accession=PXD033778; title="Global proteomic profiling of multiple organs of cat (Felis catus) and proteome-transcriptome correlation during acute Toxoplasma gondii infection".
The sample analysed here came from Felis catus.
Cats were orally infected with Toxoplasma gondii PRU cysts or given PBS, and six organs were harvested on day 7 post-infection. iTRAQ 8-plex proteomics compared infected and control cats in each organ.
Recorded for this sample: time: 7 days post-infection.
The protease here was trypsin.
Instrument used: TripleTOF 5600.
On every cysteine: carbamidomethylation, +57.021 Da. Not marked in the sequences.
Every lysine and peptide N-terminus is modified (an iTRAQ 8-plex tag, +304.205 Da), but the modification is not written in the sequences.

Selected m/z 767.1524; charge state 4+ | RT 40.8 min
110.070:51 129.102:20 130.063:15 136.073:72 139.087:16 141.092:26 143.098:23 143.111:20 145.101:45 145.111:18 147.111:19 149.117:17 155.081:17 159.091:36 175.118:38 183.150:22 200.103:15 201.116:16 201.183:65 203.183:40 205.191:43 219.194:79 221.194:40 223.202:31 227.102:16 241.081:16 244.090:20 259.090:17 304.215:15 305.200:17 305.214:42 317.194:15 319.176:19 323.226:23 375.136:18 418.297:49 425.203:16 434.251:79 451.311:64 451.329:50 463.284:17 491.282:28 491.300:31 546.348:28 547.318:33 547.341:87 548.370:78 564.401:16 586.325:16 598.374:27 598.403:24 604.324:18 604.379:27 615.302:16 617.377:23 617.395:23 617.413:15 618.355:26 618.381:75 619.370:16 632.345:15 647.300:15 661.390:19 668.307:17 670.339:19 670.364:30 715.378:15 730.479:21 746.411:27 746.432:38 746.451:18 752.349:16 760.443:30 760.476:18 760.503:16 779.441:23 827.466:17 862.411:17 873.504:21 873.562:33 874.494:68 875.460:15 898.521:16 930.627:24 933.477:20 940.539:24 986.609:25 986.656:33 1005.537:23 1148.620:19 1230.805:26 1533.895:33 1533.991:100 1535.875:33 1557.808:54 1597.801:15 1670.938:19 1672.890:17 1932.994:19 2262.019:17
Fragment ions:
y(1)	451.31
y(5)	940.54
y(7)	1148.62
y(8)(2+)	632.35
y(14)	1932.99
b(1)	434.25
b(2)	547.34
b(3)	618.38
b(4)	746.43
b(5)	874.49
b(6)	1005.54
Imm-H	110.07
whole tag	305.21
ID: ELAQQMQDIQAEIDAHNDIFK
Estimated probability: 99%
Elemental formula: C119[13C]14H213N35[15N]2O43S; Monoisotopic mass: 3064.5749 Da; Explained intensity: 21%; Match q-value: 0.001; Source protein: Utrophin (UTRN, A0ABI7X2K6); Neutral mass: 3064.580 Da; Order taken from the database: D8-I13, A15-H16, N17-F20